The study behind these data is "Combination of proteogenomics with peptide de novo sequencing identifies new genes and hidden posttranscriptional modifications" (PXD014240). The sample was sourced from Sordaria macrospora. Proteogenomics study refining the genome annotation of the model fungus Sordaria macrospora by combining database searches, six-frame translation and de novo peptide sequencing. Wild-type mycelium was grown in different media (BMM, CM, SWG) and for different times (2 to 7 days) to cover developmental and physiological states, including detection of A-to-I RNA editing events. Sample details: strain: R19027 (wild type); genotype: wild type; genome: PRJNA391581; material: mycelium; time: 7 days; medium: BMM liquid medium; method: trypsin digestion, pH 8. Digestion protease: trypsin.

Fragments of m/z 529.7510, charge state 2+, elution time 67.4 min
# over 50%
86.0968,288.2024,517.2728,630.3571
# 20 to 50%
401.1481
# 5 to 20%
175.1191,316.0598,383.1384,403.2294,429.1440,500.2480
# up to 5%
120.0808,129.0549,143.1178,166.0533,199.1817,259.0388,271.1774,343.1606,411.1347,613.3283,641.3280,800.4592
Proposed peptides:
#1 C(+39.99)DGLINDIR (75%)
Precursor neutral mass: 1057.487 Da
Matched peaks: 86.10 -> imm L/I, 175.12 -> y1, 259.04 -> b2, 271.18 -> y2-NH3, 288.20 -> y2, 316.06 -> b3, 343.16 -> internal-IND, 401.15 -> a4, 403.23 -> y3, 411.13 -> b4-H2O, 429.14 -> b4, 500.25 -> y4-NH3, 517.27 -> y4, 613.33 -> y5-NH3, 630.36 -> y5, 800.46 -> y7